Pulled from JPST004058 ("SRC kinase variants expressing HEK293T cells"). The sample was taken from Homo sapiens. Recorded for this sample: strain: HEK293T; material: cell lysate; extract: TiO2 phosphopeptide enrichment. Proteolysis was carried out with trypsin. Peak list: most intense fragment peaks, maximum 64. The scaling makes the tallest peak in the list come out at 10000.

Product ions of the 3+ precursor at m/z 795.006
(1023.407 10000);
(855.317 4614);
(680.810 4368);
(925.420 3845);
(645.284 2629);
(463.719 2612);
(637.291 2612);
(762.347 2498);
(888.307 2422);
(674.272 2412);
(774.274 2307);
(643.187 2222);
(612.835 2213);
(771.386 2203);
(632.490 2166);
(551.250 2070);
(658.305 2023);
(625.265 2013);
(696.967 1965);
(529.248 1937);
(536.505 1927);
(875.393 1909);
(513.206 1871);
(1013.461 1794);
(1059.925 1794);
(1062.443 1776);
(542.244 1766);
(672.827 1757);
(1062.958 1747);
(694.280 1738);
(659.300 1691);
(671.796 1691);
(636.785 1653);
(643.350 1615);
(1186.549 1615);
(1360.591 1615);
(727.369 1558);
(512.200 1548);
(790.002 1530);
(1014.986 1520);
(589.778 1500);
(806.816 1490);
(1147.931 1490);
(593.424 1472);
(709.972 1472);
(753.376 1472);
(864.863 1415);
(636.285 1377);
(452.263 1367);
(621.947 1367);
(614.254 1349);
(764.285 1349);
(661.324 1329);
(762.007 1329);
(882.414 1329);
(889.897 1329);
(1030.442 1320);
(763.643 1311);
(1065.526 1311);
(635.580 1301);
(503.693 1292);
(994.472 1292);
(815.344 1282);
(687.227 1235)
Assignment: STAPETAIEC[+57.0215]TQAPAPAS[+79.9663]EDEK - probable
Formula: C94H152N25O43PS | Calculated monoisotopic mass: 2381.9934 Da | Matched intensity: 31% | Bonds covered: 6 of 21 | Protein match: Chromodomain-helicase-DNA-binding protein 4 (CHD4, Q14839) | Precursor neutral mass: 2381.996 Da | Residues the ladder does not order: S1-A3, P4-A7, E9-A13, P14-A15, P16-A17, S18-K22
What each peak is: 687.227 y5 | 855.317 y7 | 1023.407 y9 | 512.200 y9++ | 806.816 y14++ | 1062.443 y19++ | 658.305 b7 | 771.386 b8 | 1360.591 b13 | 925.420 y9-H3PO4 | 503.693 y9-NH3++ | 1013.461 y19-H3PO4++ | 753.376 b8-H2O | 882.414 b9-H2O | 762.347 parent-H3PO4+++